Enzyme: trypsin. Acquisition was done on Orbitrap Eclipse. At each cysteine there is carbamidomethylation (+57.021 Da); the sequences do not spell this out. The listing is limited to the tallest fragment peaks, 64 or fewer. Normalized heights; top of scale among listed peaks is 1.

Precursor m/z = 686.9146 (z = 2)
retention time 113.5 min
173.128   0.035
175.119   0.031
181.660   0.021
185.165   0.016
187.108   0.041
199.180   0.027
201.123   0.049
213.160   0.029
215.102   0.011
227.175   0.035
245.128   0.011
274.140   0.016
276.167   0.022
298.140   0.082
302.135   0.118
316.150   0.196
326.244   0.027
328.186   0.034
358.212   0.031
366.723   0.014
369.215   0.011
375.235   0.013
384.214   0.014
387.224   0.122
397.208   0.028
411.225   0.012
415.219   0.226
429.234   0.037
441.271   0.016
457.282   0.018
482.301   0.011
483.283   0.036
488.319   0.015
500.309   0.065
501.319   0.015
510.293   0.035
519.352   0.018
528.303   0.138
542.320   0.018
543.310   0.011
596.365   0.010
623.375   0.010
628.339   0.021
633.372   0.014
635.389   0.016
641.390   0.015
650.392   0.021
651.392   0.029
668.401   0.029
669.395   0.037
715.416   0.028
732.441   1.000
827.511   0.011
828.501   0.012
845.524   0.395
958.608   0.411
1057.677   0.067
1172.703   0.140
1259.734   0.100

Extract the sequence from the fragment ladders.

For precursor m/z 686.9146 and charge 2+: neutral mass 1371.815 Da.

y series from the C-terminal end, starting value H2O + H+ (19.018):
y1 175.119: +156.101 = R
y2 276.167: +101.048 = T
y3 375.235: +99.068 = V
y4 488.319: +113.084 = L/I
y5 635.389: +147.070 = F
y6 732.441: +97.052 = P
y7 845.524: +113.083 = L/I
y8 958.608: +113.084 = L/I
y9 1057.677: +99.069 = V
y10 1172.703: +115.026 = D
y11 1259.734: +87.031 = S
Last y -> MH+ (whole peptide): 113.09 = L/I

For the b series, read from the N-terminus and start from a proton (1.007):
b2 201.123: +200.116 = perhaps L/I + S, or T + V (order unknown)
b3 316.150: +115.027 = D
b4 415.219: +99.069 = V
b5 528.303: +113.084 = L/I
b6 641.390: +113.087 = L/I

The matched sequence, ISDVLLPFLVTR, has a theoretical mass of 1371.813 Da. The masses do not tell L from I, so that choice is not read from the ladders.

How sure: confident
Labelled peaks: 173.13 = a2 | 175.12 = y1 | 185.17 = internal-VL-28 | 187.11 = internal-DV-28 | 199.18 = internal-LL-28 | 201.12 = b2 | 213.16 = internal-VL | 215.10 = internal-DV | 227.18 = internal-LL | 245.13 = internal-PF | 276.17 = y2 | 298.14 = b3-18 | 302.14 = internal-SDV | 316.15 = b3 | 326.24 = internal-VLL | 328.19 = internal-DVL | 358.21 = y3-17 | 366.72 = y6^2 | 375.24 = y3 | 387.22 = a4 | 397.21 = b4-18 | 415.22 = b4 | 441.27 = internal-DVLL | 457.28 = internal-PFLV | 488.32 = y4 | 500.31 = a5 | 510.29 = b5-18 | 528.30 = b5 | 623.38 = b6-18 | 635.39 = y5 | 641.39 = b6 | 715.42 = y6-17 | 732.44 = y6 | 827.51 = y7-18 | 828.50 = y7-17 | 845.52 = y7 | 958.61 = y8 | 1057.68 = y9 | 1172.70 = y10 | 1259.73 = y11